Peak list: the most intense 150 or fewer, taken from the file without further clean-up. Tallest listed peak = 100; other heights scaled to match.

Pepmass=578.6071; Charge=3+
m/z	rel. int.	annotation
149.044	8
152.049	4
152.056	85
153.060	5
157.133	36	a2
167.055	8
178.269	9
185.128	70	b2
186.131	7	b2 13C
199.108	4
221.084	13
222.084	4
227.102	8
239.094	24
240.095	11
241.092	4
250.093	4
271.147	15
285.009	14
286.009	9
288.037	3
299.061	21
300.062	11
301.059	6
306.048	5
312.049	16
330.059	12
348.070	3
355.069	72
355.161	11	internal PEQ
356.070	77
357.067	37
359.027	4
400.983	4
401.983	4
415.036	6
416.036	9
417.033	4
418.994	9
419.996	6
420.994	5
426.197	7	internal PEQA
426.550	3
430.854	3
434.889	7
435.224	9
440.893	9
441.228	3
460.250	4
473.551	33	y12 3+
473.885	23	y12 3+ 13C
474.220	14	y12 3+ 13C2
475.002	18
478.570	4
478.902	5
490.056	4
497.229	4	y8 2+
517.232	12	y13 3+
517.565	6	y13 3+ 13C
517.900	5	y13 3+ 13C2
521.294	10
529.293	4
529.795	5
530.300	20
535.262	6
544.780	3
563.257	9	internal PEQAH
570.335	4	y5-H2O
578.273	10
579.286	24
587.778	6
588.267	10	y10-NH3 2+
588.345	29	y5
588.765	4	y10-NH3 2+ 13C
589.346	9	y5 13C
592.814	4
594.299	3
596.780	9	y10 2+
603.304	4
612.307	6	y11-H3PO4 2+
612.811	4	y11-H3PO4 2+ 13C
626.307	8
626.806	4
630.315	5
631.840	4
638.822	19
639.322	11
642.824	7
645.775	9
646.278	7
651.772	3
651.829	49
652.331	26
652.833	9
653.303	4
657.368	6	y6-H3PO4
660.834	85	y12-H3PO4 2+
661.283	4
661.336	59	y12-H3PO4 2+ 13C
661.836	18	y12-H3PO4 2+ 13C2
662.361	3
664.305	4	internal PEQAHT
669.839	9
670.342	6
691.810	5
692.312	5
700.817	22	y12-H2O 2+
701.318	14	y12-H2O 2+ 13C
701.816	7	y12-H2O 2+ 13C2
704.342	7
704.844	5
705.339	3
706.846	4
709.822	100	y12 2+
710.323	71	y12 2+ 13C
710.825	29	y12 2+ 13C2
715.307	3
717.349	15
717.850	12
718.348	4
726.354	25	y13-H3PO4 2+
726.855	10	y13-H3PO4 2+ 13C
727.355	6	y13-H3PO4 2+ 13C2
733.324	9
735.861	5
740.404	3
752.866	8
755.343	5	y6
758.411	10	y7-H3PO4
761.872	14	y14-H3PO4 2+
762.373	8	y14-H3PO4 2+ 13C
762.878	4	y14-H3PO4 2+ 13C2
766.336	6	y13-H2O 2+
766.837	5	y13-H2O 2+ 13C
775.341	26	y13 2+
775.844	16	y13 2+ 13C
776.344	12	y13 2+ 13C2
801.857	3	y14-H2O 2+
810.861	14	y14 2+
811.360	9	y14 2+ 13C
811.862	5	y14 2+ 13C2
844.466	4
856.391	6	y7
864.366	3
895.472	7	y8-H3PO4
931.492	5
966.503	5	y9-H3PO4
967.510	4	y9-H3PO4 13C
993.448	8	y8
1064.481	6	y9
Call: LAMPEQAHTS(ph)PTSRK (very strong)
PTMs: phosphorylation on S10
Elemental formula: C69H117N22O26PS
Bonds covered: 9 of 14

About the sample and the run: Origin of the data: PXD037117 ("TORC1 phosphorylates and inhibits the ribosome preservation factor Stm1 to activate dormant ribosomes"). Species listed for the study: Saccharomyces cerevisiae and Homo sapiens. Experimental condition: extract: phosphopeptides (Fe(III)-IMAC enrichment). The instrument used was Orbitrap Fusion Lumos.